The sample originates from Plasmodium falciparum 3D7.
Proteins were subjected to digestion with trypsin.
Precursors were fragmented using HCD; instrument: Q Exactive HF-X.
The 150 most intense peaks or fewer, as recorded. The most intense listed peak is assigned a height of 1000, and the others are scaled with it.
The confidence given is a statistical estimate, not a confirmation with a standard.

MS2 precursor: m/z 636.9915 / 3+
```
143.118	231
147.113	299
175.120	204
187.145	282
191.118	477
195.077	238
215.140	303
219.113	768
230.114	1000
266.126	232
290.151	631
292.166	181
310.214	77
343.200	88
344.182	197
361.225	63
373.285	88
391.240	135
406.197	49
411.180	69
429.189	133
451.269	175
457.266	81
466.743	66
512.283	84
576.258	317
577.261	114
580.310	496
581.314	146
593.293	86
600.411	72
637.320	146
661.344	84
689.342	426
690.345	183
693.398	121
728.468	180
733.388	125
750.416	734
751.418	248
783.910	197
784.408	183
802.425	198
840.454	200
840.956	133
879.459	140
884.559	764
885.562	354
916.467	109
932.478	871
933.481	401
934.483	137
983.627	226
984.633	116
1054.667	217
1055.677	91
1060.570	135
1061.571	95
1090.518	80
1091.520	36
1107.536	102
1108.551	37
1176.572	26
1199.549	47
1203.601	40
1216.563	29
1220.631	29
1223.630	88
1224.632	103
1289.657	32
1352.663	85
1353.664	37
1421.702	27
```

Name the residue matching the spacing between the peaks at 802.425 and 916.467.
With a residue mass of 114.043, asparagine (N) matches the gap of 114.042.

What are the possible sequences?
HQYFILNNEGIEYLR (99%)

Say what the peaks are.
175.120 = y1, 266.126 = b2, 406.197 = internal-IEY, 411.180 = b3-H2O, 429.189 = b3, 451.269 = y3, 576.258 = b4, 577.261 = b4 iso1, 580.310 = y4, 581.314 = y4 iso1, 661.344 = a5, 689.342 = b5, 690.345 = b5 iso1, 693.398 = y5, 733.388 = y6-NH3, 750.416 = y6, 751.418 = y6 iso1, 802.425 = b6, 879.459 = y7, 916.467 = b7, 1090.518 = y9-NH3, 1091.520 = y9-NH3 iso1, 1107.536 = y9, 1199.549 = b10-NH3, 1203.601 = y10-NH3, 1220.631 = y10

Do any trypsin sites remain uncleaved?
None.